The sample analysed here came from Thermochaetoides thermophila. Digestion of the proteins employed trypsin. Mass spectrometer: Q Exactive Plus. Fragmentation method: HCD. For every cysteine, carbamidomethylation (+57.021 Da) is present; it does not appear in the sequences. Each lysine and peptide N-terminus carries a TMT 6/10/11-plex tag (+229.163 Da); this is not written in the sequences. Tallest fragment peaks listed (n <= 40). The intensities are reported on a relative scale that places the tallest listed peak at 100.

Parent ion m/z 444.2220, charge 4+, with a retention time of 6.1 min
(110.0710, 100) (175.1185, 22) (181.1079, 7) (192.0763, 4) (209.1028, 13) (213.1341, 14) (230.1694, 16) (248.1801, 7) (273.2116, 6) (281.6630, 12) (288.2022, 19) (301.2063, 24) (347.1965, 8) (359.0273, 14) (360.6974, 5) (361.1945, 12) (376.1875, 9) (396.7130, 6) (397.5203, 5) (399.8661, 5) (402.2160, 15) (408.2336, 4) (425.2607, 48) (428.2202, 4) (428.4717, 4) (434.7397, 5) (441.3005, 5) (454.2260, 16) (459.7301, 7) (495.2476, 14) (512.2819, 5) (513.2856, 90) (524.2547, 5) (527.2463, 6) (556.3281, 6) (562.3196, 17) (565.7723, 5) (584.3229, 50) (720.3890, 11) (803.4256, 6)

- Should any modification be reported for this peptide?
  Yes, namely oxidation on M8.

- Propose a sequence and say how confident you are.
  APDAHADM(ox)GTHHIR (99%)

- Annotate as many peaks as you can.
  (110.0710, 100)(immonium H) (175.1185, 22)(y1) (181.1079, 7)(int. AH-CO) (192.0763, 4)(unassigned) (209.1028, 13)(int. AH) (213.1341, 14)(y3 2+) (230.1694, 16)(intact tag) (248.1801, 7)(unassigned) (273.2116, 6)(a1) (281.6630, 12)(y4 2+) (288.2022, 19)(y2) (301.2063, 24)(b1) (347.1965, 8)(unassigned) (359.0273, 14)(unassigned) (360.6974, 5)(y6 2+) (361.1945, 12)(b5 2+) (376.1875, 9)(unassigned) (396.7130, 6)(b6 2+) (397.5203, 5)(y10 3+) (399.8661, 5)(unassigned) (402.2160, 15)(unassigned) (408.2336, 4)(y3-NH3) (425.2607, 48)(y3) (428.2202, 4)(precursor-CH4SO 4+) (428.4717, 4)(precursor-CH4SO 4+ isotope) (434.7397, 5)(unassigned) (441.3005, 5)(unassigned) (454.2260, 16)(b7 2+) (459.7301, 7)(unassigned) (495.2476, 14)(y9-CH4SO 2+) (512.2819, 5)(unassigned) (513.2856, 90)(b3) (524.2547, 5)(unassigned) (527.2463, 6)(y9 2+) (556.3281, 6)(a4) (562.3196, 17)(y4) (565.7723, 5)(unassigned) (584.3229, 50)(b4) (720.3890, 11)(y6) (803.4256, 6)(y7-CH4SO)

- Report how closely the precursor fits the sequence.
  With a calculated m/z of 444.2218, the error comes to +0.5 ppm.

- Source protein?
  Alpha-mannosidase (CTHT_0067100, G0SGP6, Chaetomium thermophilum), residues 924 to 937.